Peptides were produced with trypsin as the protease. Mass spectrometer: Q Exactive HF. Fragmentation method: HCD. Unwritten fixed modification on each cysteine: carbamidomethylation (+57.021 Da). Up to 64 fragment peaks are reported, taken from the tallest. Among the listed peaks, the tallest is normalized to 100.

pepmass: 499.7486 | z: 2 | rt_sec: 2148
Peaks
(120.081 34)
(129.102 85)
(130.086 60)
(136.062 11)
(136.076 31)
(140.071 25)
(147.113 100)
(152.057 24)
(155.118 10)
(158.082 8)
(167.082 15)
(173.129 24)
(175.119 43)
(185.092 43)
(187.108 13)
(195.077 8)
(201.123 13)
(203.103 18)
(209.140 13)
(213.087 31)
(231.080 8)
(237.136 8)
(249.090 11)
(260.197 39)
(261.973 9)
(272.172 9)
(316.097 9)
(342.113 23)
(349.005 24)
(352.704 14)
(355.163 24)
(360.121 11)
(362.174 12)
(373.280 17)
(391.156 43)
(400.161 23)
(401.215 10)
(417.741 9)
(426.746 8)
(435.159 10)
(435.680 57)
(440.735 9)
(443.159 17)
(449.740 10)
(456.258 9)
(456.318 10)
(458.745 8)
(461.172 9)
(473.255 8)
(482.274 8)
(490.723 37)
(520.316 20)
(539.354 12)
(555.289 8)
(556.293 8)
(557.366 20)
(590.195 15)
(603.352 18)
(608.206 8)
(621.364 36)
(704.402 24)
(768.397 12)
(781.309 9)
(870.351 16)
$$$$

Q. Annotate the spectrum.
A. 147.113 = y1 +K; 260.197 = y2 +L; 373.280 = y3 +I; 520.316 = y4 +M[+15.9949]; 621.364 = y5 +T; 768.397 = y6 +M[+15.9949]; 129.102 = y1-H2O; 130.086 = y1-NH3; 456.318 = y4-CH4SO; 557.366 = y5-CH4SO; 603.352 = y5-H2O; 704.402 = y6-CH4SO; 213.087 = b2-H2O; 360.121 = b3-H2O; 461.172 = b4-H2O; 608.206 = b5-H2O; 203.103 = a2; 362.174 = internal TM[+15.9949]I

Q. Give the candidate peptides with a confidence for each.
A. ETM[+15.9949]TM[+15.9949]ILK
Match confidence: firm, 99%
Other contenders: none

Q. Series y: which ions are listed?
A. y1, y2, y3, y4, y5 and y6.